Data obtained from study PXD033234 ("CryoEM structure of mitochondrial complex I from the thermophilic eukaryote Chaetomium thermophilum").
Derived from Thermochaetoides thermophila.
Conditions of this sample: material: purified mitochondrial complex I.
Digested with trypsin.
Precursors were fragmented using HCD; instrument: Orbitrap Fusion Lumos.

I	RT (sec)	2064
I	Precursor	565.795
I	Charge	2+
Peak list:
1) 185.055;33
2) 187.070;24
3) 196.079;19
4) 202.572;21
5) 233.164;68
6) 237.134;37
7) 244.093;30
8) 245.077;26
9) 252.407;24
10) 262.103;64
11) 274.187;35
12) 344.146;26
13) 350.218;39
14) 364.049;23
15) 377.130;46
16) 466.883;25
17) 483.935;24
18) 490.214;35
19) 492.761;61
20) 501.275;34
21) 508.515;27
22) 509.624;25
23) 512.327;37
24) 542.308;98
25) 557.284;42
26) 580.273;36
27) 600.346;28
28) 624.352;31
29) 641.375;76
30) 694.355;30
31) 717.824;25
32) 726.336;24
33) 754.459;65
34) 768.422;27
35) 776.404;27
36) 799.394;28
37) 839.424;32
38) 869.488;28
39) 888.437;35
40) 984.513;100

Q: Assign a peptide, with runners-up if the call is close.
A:
1. KYLHVLDDQ (confidence 0.99)

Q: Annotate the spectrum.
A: 262.103: y2, 377.130: y3, 490.214: y4, 726.336: y6, 839.424: y7, 542.308: b4, 641.375: b5, 754.459: b6, 869.488: b7, 984.513: b8, 492.761: b8^2+, 244.093: y2-18, 245.077: y2-17, 624.352: b5-17, 557.284: prec-17^2+, 237.134: internal-HV, 344.146: internal-LDD, 350.218: internal-LHV